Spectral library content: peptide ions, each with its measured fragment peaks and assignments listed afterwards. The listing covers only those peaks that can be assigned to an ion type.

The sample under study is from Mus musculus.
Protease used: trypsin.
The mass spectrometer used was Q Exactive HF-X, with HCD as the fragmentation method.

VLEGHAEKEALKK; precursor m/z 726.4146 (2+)
110.072 29 imm H
129.102 100 y1-H2O
130.086 15 y1-NH3
147.113 26 y1
185.165 45 a2
209.103 13 internal HA
213.160 34 b2
266.124 11 internal GHA
275.207 35 y2
324.129 5 internal EGH
388.290 6 y3
459.327 13 y4
508.285 14 a5
527.304 13 y9++
536.280 14 b5
555.819 23 y10++
607.315 13 b6
620.337 30 y11++
653.361 34 b12++
676.881 17 y12++
717.396 14 parent-H2O++
845.498 7 y7
916.548 19 y8
975.486 7 b9-H2O
993.491 4 b9
1053.607 4 y9
1064.533 17 b10
1110.626 17 y10
1177.620 37 b11
1239.665 20 y11
1305.695 6 b12
P(correct): 0.99

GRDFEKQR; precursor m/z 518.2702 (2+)
84.081 40 imm K-NH3
175.119 96 y1
197.104 30 b2-NH3
329.157 22 b3
431.273 35 y3
509.759 100 parent-NH3++
605.271 24 b5
707.380 19 y5
733.360 10 b6
822.408 20 y6
861.415 15 b7
P(correct): 0.99

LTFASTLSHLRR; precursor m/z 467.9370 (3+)
120.081 75 imm F
175.119 38 y1
187.144 63 a2
201.123 11 internal LS
215.139 36 b2
344.198 6 b3-H2O
391.239 11 y6++
441.766 5 y7++
485.283 29 y8++
520.801 51 y9++
594.335 100 y10++
644.859 48 y11++
865.497 3 y7-NH3
952.536 3 y8-NH3
P(correct): 0.99

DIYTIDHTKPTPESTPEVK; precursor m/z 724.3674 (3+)
201.123 100 a2
229.118 27 b2
246.181 22 y2
326.171 5 internal PEV
392.182 6 b3
443.728 18 y8++
472.277 17 y4
648.330 12 y17+++
660.351 17 y6
886.449 30 y8
971.994 30 y17++
1084.549 26 y10
1167.557 4 b10-NH3
1212.628 5 y11
1285.632 3 b11
1313.676 5 y12
P(correct): 0.99